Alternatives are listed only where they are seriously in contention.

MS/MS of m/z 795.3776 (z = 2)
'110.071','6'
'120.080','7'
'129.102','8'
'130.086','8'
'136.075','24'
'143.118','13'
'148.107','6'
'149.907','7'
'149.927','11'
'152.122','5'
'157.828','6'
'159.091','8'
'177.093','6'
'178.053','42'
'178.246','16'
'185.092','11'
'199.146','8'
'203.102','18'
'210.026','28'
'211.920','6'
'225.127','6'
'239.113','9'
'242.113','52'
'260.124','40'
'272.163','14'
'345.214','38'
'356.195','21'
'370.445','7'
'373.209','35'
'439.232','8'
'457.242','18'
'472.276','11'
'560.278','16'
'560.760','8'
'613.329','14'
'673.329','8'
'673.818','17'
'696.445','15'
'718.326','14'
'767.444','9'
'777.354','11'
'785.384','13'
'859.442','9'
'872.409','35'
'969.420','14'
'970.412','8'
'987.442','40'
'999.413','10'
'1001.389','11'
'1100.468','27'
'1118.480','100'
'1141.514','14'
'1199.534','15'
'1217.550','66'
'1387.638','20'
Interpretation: TTGIVMDSGDGVTHTV
P(correct): 99%
Modified residues: none
Molecular formula: C65H108N18O26S
Cleavages seen: 10 of 15
Ions assigned:
'110.071','6' (H immonium)
'120.080','7' (?)
'129.102','8' (?)
'130.086','8' (?)
'136.075','24' (?)
'143.118','13' (?)
'148.107','6' (?)
'149.907','7' (?)
'149.927','11' (?)
'152.122','5' (?)
'157.828','6' (?)
'159.091','8' (?)
'177.093','6' (?)
'178.053','42' (?)
'178.246','16' (?)
'185.092','11' (b2-H2O)
'199.146','8' (?)
'203.102','18' (b2)
'210.026','28' (?)
'211.920','6' (?)
'225.127','6' (?)
'239.113','9' (internal-TH)
'242.113','52' (b3-H2O)
'260.124','40' (b3)
'272.163','14' (internal-TGI)
'345.214','38' (a4)
'356.195','21' (y3)
'370.445','7' (?)
'373.209','35' (b4)
'439.232','8' (y4-H2O)
'457.242','18' (y4)
'472.276','11' (b5)
'560.278','16' (?)
'560.760','8' (?)
'613.329','14' (y6)
'673.329','8' (?)
'673.818','17' (?)
'696.445','15' (?)
'718.326','14' (?)
'767.444','9' (?)
'777.354','11' (?)
'785.384','13' (y8)
'859.442','9' (?)
'872.409','35' (y9)
'969.420','14' (y10-H2O)
'970.412','8' (?)
'987.442','40' (y10)
'999.413','10' (?)
'1001.389','11' (?)
'1100.468','27' (y11-H2O)
'1118.480','100' (y11)
'1141.514','14' (?)
'1199.534','15' (y12-H2O)
'1217.550','66' (y12)
'1387.638','20' (y14)

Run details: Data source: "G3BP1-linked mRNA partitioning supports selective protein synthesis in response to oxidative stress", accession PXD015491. Origin (species): Homo sapiens. Recorded for this sample: strain: PC-3; material: cells; extract: streptavidin pull-down of APEX-biotinylated proteins; silac mix: light empty-vector APEX control and heavy APEX-G3BP1. The peptides result from digestion with trypsin. Instrument: Orbitrap Fusion Lumos (fragmentation by HCD).